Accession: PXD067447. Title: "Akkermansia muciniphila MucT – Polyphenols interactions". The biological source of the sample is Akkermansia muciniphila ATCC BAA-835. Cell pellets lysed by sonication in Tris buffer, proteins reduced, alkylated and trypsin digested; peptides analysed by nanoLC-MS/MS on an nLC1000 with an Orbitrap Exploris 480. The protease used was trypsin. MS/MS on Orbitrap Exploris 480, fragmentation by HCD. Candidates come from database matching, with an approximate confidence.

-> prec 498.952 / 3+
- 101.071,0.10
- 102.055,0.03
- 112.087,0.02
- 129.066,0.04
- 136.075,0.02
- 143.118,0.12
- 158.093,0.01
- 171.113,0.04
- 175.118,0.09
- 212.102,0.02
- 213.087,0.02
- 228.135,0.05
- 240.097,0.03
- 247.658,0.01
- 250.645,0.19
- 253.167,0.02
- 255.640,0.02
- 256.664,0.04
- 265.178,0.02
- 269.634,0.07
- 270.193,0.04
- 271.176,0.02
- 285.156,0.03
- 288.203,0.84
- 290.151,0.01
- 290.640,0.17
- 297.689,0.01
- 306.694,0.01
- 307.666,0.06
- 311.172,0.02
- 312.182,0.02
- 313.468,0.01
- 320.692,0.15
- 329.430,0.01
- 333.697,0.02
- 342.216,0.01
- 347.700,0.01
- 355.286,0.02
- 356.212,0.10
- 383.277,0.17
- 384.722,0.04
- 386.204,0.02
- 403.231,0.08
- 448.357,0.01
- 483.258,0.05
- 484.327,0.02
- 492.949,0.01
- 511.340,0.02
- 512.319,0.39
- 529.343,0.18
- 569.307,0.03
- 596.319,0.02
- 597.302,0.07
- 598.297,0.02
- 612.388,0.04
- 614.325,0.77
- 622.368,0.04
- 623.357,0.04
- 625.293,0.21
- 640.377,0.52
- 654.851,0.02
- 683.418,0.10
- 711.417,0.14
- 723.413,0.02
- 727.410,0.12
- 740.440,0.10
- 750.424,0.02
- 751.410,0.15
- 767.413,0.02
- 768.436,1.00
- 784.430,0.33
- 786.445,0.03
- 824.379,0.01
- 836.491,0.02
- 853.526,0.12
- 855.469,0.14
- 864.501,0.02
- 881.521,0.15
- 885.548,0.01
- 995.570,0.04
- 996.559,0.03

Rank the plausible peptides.
RILEQAGINPDIR, 0.99

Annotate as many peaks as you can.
{"175.118": "y1", "288.203": "y2", "403.231": "y3", "250.645": "y4++", "614.325": "y5", "307.666": "y5++", "727.410": "y6", "784.430": "y7", "855.469": "y8", "270.193": "b2", "383.277": "b3", "512.319": "b4", "256.664": "b4++", "640.377": "b5", "320.692": "b5++", "711.417": "b6", "356.212": "b6++", "768.436": "b7", "384.722": "b7++", "881.521": "b8", "995.570": "b9", "158.093": "y1-NH3", "271.176": "y2-NH3", "386.204": "y3-NH3", "483.258": "y4-NH3", "596.319": "y5-H2O", "597.302": "y5-NH3", "253.167": "b2-NH3", "247.658": "b4-H2O++", "622.368": "b5-H2O", "623.357": "b5-NH3", "312.182": "b5-NH3++", "347.700": "b6-NH3++", "750.424": "b7-H2O", "751.410": "b7-NH3", "864.501": "b8-NH3", "484.327": "a4", "683.418": "a6", "740.440": "a7", "853.526": "a8", "492.949": "precursor-H2O+++", "129.066": "internal-AG", "143.118": "internal-GI-CO", "171.113": "internal-GI", "212.102": "internal-NP", "213.087": "internal-PD", "228.135": "internal-IN", "285.156": "internal-GIN", "101.071": "imm(Q)", "102.055": "imm(E)", "112.087": "imm(R-NH3)"}

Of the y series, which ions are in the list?
y1, y2, y3, y4, y5, y6, y7 and y8.